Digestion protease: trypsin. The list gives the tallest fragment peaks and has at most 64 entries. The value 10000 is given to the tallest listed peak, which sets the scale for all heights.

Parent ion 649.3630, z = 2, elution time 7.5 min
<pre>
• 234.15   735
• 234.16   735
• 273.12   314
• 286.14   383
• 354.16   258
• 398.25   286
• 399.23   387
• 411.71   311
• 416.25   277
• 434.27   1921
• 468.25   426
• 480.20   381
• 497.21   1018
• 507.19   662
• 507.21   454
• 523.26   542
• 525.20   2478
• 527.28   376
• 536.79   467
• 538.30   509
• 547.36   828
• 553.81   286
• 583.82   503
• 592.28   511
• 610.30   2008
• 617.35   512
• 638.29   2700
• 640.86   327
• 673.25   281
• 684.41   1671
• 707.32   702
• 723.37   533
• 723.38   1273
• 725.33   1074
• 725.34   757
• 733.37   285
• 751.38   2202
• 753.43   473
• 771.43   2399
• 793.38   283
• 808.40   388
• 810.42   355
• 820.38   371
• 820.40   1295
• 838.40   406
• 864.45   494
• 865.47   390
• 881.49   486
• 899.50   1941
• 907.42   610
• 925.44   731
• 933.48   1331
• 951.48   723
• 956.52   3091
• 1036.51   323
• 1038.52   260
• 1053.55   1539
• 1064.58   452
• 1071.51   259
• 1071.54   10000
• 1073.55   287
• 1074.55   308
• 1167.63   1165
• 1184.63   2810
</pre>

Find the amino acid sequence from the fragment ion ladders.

The precursor at m/z 649.3630 with charge 2+ has a neutral mass of 1296.711 Da.

y ladder, read from the C-terminal end, beginning with water plus a proton (19.018):
y 434.27: +415.25 = a gap (residues unknown)
y 684.41: +250.14 = a gap, perhaps H + L/I
y 771.43: +87.02 = S
y 899.50: +128.07 = Q
y 956.52: +57.02 = G
y 1071.54: +115.02 = D
y 1184.63: +113.09 = L/I
Subtract the last y ion from the whole peptide (MH+): 113.09 = L/I

b series, N-terminal residue first, counted from a proton (1.007):
b 399.23: +398.22 = a gap (residues unknown)
b 527.28: +128.05 = Q
b 751.38: +224.10 = a gap, perhaps H + S
b 864.45: +113.07 = L/I
b 951.48: +87.03 = S
b 1064.58: +113.10 = L/I
Going from the last b ion to the whole peptide (MH+ minus water): 215.13 = a gap, perhaps K + S

From b 751.38, y 684.41 and the neutral mass: 137.06 = H

Reading, N- to C-terminus: LLDGQSHLSL[gap 215.13] (unresolved stretches are given as masses). L is written for L/I.

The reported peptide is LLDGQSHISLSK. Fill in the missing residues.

- SK: calculated 215.127, observed 215.13
Whole peptide: calculated 1296.704 Da, measured 1296.711.

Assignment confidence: 99%
Interpreted peaks:
mz,ion
434.27,y4+
684.41,y6+
771.43,y7+
899.50,y8+
956.52,y9+
1071.54,y10+
1184.63,y11+
399.23,b4+
527.28,b5+
751.38,b7+
864.45,b8+
951.48,b9+
1064.58,b10+
416.25,y4-H2O+
753.43,y7-H2O+
881.49,y8-H2O+
1053.55,y10-H2O+
733.37,b7-H2O+
933.48,b9-H2O+
723.38,a7+